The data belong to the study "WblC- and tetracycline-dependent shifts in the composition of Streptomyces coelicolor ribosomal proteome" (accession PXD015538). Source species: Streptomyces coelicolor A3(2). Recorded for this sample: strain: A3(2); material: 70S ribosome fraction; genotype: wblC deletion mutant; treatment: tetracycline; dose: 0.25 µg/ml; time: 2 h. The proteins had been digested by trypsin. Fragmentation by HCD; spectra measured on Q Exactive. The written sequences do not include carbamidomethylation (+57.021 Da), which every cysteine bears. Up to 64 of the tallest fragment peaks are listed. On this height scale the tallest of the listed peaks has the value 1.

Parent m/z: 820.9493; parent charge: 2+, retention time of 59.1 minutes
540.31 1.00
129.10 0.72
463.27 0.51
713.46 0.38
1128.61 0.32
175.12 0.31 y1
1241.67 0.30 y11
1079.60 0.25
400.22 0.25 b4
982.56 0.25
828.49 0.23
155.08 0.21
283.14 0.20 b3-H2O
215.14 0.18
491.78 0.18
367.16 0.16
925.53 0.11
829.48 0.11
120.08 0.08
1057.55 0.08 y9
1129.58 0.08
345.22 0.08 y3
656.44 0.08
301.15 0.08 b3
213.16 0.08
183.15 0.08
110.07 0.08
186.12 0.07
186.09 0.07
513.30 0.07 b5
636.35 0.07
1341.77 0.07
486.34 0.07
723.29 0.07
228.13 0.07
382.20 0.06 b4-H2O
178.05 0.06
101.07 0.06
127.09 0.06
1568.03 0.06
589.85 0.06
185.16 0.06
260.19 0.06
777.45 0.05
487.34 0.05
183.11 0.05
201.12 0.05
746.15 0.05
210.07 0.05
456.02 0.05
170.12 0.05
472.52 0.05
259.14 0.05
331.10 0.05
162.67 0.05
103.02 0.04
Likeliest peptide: DGKVIAENLNIEGLR
Match probability: 0.90
Alternative assignments: none in contention
Elemental formula: C70H121N21O24; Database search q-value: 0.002; From protein: Translation initiation factor IF-2 (infB, Q8CJQ8); Organism: Streptomyces coelicolor; Observed mass: 1639.884 Da; Residues whose order the peaks leave open: D1-K3, E7-E12, G13-L14